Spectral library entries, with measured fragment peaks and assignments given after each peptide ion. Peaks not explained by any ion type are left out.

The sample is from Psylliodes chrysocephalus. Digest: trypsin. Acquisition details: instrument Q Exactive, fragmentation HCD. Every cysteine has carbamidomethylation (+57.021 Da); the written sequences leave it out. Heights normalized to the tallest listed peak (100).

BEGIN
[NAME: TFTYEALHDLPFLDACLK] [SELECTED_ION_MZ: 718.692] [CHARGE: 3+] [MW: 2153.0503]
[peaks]
(201.123 5) [DL-CO internal]
(217.134 5) [PF-CO internal]
(221.129 100) [a2]
(229.119 3) [DL internal]
(237.123 6) [TY-CO internal]
(245.128 4) [PF internal]
(249.124 26) [b2]
(253.093 4) [HD internal]
(260.196 6) [y2]
(265.118 6) [TY internal]
(332.161 4) [b3-H2O]
(350.171 4) [b3]
(360.196 6) [y6++]
(366.178 5) [LHD internal]
(394.162 6) [TYE internal]
(420.230 5) [y3]
(437.214 3) [ALHD internal]
(465.199 5) [TYEA internal]
(473.240 5) [y8-H2O++]
(482.252 10) [y8++]
(491.266 13) [y4]
(530.740 9) [b9-H2O++]
(606.291 12) [y5]
(664.837 10) [y11++]
(756.897 4) [y13++]
(821.414 5) [y14++]
(866.451 9) [y7]
(902.955 9) [y15++]
(953.477 29) [y16++]
(963.498 33) [y8]
(1076.588 7) [y9]
(1078.472 5) [b9]
(1191.594 14) [y10]
(1328.665 8) [y11]
END
Match probability: 99%

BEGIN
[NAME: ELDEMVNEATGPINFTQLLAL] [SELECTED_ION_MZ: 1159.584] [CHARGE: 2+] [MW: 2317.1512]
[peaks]
(185.129 41) [y2-H2O]
(203.140 32) [y2]
(227.175 33) [LL internal]
(230.114 53) [TQ internal]
(242.150 29) [QL internal]
(245.077 54) [DE internal]
(262.119 34) [NF internal]
(325.187 23) [PIN internal]
(340.150 41) [b3-H2O]
(343.198 35) [TQL internal]
(345.156 52) [MVN internal]
(355.234 24) [QLL internal]
(358.160 38) [b3]
(376.117 52) [DEM internal]
(377.182 24) [FTQ internal]
(469.193 76) [b4-H2O]
(475.187 26) [DEMV internal]
(487.204 65) [b4]
(489.201 24) [LDEM internal]
(491.222 21) [NFTQ internal]
(600.233 66) [b5-H2O]
(618.244 100) [b5]
(701.362 42) [PINFTQ internal]
(831.363 59) [b7]
(942.382 42) [b8-H2O]
(943.370 38) [b8-NH3]
(960.397 90) [b8]
(1014.407 29) [b9-NH3]
(1031.434 74) [b9]
(1114.464 29) [b10-H2O]
(1115.461 30) [b10-NH3]
(1132.481 60) [b10]
(1171.485 27) [b11-H2O]
(1189.503 32) [b11]
(1399.646 41) [b13]
(1660.746 21) [b15]
END
Match probability: 99%

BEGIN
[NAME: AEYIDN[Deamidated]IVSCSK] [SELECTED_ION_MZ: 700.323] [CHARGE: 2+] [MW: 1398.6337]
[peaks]
(102.055 8) [E immonium]
(129.102 15) [y1-H2O]
(130.086 8) [y1-NH3]
(136.076 100) [Y immonium]
(147.113 14) [y1]
(173.092 44) [a2]
(201.087 74) [b2]
(234.146 11) [y2]
(249.160 42) [YI-CO internal]
(277.155 13) [YI internal]
(293.113 7) [EY internal]
(364.149 46) [b3]
(392.181 10) [YID internal]
(394.175 4) [y3]
(481.207 15) [y4]
(580.276 11) [y5]
(693.356 8) [y6]
(808.386 19) [y7]
(923.414 81) [y8]
(1036.499 47) [y9]
(1199.559 33) [y10]
END
Match probability: 90%